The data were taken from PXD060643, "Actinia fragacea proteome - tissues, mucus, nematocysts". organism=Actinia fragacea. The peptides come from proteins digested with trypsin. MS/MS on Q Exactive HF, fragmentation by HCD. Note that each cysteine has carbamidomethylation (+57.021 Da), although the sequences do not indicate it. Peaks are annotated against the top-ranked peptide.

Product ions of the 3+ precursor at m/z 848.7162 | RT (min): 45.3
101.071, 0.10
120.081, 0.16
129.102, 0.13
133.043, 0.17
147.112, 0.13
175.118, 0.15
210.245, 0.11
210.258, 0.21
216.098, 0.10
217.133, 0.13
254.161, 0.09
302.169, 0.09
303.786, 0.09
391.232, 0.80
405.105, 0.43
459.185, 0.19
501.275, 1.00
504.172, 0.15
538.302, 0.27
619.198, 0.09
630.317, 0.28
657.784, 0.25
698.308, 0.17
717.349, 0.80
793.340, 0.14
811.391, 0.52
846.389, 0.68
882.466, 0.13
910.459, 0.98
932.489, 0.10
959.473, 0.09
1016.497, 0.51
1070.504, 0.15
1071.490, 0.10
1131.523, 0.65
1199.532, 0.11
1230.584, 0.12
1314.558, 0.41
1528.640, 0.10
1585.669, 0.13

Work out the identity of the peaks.
y1 +R: 175.118
y4 +PTQ: 501.275
y5 +E: 630.317
y6 +S: 717.349
y7 +E: 846.389
y8 +L: 959.473
y9 +G: 1016.497
y10 +D: 1131.523
y11 +V: 1230.584
b2 +RP: 254.161
b6: 698.308
b7 +I: 811.391
b8 +V: 910.459
b10 +CE: 1199.532
b11 +D: 1314.558
b11^2: 657.784
b13 +VD: 1528.640
b14 +G: 1585.669
b14^2: 793.340
a8: 882.466
internal CED: 405.105
internal VCED: 504.172
immonium Q: 101.071
immonium C(cam): 133.043

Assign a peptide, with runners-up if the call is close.
1. RPGEEEIVCEDVDGLESEPTQR | confident

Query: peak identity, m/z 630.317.
Ion y5 is the peak at m/z 630.317: the last 5 residues (EPTQR), charge 1+.